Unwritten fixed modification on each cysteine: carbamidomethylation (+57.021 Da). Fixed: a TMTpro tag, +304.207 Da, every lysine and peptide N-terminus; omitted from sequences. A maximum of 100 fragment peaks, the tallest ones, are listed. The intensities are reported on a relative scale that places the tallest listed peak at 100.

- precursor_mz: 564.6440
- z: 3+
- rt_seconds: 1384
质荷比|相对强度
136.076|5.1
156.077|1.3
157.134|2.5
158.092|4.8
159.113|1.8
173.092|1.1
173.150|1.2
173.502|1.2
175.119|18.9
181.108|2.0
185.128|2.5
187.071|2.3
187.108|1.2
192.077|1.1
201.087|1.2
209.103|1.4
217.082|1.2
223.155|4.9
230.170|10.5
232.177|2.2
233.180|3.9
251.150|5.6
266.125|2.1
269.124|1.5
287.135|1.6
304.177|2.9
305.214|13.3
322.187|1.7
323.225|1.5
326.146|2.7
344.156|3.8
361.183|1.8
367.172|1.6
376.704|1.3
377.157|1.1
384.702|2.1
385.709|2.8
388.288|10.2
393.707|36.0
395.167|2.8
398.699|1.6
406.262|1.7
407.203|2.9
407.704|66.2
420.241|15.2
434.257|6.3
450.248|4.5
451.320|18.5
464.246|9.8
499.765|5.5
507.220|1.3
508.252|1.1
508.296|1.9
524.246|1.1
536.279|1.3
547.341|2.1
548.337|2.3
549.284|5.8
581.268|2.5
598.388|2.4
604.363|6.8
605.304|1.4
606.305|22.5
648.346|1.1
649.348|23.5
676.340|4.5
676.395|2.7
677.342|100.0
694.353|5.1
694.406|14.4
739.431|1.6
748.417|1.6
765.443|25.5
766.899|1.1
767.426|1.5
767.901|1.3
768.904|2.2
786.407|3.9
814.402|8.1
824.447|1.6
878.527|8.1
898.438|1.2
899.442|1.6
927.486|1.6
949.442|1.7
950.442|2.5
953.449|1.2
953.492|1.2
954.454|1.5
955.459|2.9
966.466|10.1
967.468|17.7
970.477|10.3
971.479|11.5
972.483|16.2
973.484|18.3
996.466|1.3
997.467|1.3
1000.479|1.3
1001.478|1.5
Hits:
1. DEGAHLAENK (secure)
Chemical formula: C60[13C]14H120N16[15N]4O24
Theoretical neutral mass: 1690.9135 Da
Precursor mass error: -2.0 ppm
Matched intensity: 57%
Cleavages seen: 8 of 9
Protein: Tetratricopeptide repeat domain 33 (Ttc33, A0ABK0LRU6)
Position in protein: 162-171
Measured neutral mass: 1690.910 Da
Interpreted peaks:
157.134: internal LA-28
173.092: internal AE-28
181.108: internal AH-28
185.128: internal LA
187.071: internal EG
201.087: internal AE
209.103: internal AH
223.155: internal HL-28
251.150: internal HL
266.125: internal GAH
305.214: intact tag
322.187: internal AHL
395.167: internal EGAH
398.699: b5-18^2+
407.704: b5^2+
420.241: b1
451.320: y1
464.246: b6^2+
499.765: b7^2+
508.296: y6^2+
548.337: y2-17
549.284: b2
606.305: b3
649.348: a4
676.395: y3-18
677.342: b4
694.406: y3
748.417: y4-17
765.443: y4
786.407: a5
814.402: b5
878.527: y5
927.486: b6

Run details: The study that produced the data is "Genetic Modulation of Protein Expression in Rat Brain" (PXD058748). Species sampled: Rattus norvegicus. Recorded for this sample: material: whole brain. Proteins were proteolysed with trypsin. Acquired on Orbitrap Fusion with HCD.